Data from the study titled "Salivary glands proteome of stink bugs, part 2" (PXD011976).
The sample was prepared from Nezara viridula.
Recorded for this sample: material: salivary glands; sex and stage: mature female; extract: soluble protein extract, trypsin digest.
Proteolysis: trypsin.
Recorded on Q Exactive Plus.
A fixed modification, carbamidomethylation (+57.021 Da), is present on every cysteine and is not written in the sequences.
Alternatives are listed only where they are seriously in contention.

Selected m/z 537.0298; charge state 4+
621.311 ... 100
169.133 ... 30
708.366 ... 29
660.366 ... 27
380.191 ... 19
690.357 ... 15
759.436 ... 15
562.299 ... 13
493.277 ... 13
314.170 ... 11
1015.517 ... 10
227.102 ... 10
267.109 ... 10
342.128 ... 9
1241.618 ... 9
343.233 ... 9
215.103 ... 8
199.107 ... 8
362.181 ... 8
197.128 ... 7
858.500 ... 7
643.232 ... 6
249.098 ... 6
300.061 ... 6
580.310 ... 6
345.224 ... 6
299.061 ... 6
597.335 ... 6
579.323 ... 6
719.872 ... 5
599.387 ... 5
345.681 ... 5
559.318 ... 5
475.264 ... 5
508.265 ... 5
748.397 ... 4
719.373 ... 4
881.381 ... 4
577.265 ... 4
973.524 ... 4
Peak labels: internal PV-CO 169.133, internal PV 197.128, internal PE-CO 199.107, internal PE 227.102, b2-H2O 249.098, b2 267.109, internal PED 342.128, y3 343.233, b6-H2O++ 345.681, b3-H2O 362.181, b3 380.191, b4-H2O 475.264, b4 493.277, y8++ 508.265, b5-H2O 562.299, b5 580.310, y5 599.387, y10++ 621.311, internal PEDWD 643.232, b6-H2O 690.357, b6 708.366, y12++ 719.373, y12++ isotope 719.872, y8 1015.517, y10 1241.618
Suggested sequence: EHLLSQPVPEDWDKQPVK, 99%
Modified residues: none | Elemental formula: C97H149N25O30 | Mass error: -0.1 ppm | From protein: Protein disulfide-isomerase (NEZAVI_LOCUS9495, A0A9P0HDX3) | Position in protein: 354-371